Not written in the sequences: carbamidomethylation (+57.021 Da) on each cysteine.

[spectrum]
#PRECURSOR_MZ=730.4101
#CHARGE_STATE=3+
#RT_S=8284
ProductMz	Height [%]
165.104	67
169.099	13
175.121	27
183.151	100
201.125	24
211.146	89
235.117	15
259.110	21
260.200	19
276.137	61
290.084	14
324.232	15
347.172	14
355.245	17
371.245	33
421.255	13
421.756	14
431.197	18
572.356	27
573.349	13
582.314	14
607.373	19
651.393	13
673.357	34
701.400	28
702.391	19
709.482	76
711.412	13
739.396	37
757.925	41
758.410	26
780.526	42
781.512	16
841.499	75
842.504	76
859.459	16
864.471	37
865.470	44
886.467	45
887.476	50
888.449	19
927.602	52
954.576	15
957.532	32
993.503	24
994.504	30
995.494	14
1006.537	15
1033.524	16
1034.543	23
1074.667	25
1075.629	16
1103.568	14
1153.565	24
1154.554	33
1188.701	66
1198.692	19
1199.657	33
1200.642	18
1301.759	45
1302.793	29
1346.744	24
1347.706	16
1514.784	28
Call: FQANAQDIINFFAPLKPVR
Conf.: 90%
Elemental formula: C103H157N27O26; Calculated mass: 2188.1793 Da; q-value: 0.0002; Source protein: G-rich sequence factor 1 (GRSF1, Q12849); Location: 410-428; Species: Homo sapiens; Observed mass: 2188.208 Da; Specificity: one end was not made by the enzyme; Order not fixed by the main ion series: F1-Q2, N4-I8, P14-K16, P17-V18
Ion assignments:
mz,ion
175.121,y1
259.110,b2-17
276.137,b2
347.172,b3
355.245,y6(2+)
371.245,y3
651.393,y11(2+)
709.482,y6
780.526,y7
927.602,y8
957.532,y17(2+)
1074.667,y9
1188.701,y10
1301.759,y11

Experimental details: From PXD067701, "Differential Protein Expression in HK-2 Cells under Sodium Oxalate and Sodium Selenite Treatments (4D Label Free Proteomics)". organism=Homo sapiens. Experimental condition: strain: HK-2; material: cells. Cleavage enzyme: trypsin. MS instrument: Q Exactive | fragmentation: HCD.